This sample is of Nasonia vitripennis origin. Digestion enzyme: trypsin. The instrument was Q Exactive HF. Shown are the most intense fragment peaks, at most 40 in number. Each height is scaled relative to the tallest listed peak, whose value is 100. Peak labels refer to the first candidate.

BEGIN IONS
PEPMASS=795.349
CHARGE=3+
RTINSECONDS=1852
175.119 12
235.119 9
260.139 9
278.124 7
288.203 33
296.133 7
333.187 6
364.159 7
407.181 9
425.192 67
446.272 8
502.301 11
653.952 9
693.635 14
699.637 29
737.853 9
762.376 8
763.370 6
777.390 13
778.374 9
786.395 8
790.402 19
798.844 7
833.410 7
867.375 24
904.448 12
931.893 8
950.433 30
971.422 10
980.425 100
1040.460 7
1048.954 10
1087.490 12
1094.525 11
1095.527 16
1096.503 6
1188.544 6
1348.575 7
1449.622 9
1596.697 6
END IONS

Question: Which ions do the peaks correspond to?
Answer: 175.119 (y1) | 333.187 (y3) | 446.272 (y4) | 790.402 (y7) | 950.433 (y8) | 1087.490 (y9) | 1188.544 (y10) | 1348.575 (y11) | 1449.622 (y12) | 1596.697 (y13) | 798.844 (y13^2) | 867.375 (y14^2) | 931.893 (y15^2) | 980.425 (y16^2) | 653.952 (y16^3) | 1048.954 (y17^2) | 699.637 (y17^3) | 425.192 (b3) | 971.422 (y16-H2O^2) | 407.181 (b3-H2O) | 260.139 (a2) | 235.119 (internal HP) | 364.159 (internal HPE)

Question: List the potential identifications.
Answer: TWHPEHFTC(cam)THC(cam)SQELGTR
Confidence: 99%